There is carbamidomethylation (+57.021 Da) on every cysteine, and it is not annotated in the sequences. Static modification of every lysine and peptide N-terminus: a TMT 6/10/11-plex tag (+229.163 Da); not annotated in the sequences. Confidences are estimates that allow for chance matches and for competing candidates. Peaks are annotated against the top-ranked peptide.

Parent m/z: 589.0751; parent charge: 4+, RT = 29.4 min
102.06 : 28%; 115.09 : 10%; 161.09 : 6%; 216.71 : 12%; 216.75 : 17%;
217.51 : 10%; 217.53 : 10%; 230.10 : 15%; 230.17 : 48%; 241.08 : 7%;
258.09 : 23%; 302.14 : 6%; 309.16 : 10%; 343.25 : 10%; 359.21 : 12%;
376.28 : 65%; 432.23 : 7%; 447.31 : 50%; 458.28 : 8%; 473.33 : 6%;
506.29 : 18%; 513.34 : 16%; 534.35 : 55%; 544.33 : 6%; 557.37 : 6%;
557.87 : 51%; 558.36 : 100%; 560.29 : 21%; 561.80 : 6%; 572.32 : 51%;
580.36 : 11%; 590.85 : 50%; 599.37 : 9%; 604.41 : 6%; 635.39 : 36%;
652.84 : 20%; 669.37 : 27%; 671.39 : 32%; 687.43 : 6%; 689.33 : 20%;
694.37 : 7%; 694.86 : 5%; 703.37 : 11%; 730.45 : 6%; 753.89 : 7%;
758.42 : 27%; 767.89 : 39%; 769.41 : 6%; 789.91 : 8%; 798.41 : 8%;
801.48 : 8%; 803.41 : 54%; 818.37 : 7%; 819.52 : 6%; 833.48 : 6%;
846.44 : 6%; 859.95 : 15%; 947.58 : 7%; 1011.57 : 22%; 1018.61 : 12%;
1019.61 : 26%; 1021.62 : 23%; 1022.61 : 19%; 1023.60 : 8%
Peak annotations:
m/z 376.28: y1 +K
m/z 447.31: y2 +A
m/z 534.35: y3 +S
m/z 635.39: y4 +T
m/z 819.52: y6 +AL
m/z 432.23: b2 +DS
m/z 560.29: b3 +Q
m/z 689.33: b4 +E
m/z 818.37: b5 +E
m/z 652.84: b7++ +EK
m/z 703.37: b8++ +T
m/z 767.89: b9++ +E
m/z 803.41: b10++ +A
m/z 859.95: b11++ +L
m/z 694.37: b8-H2O++
m/z 694.86: b8-NH3++
m/z 302.14: int. TEA
m/z 102.06: imm E
m/z 230.17: cleaved tag
Sequence: DSQEEEKTEALTSAK
Reliability: 0.99
Mods: only the fixed ones; Elemental formula: C91[13C]12H172N21[15N]3O37; Calculated monoisotopic mass: 2352.2629 Da; Precursor mass error: +3.6 ppm; Bonds covered: 12 of 14; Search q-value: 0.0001; Observed mass: 2352.271 Da

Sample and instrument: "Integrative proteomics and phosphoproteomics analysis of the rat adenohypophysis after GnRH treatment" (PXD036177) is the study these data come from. The sample was sourced from Rattus norvegicus. Sample details: material: adenohypophysis; multiplexed conditions: negative control and GnRH (gonadorelin) treated. Protein cleavage by trypsin. Instrument: Q Exactive HF (fragmentation by HCD).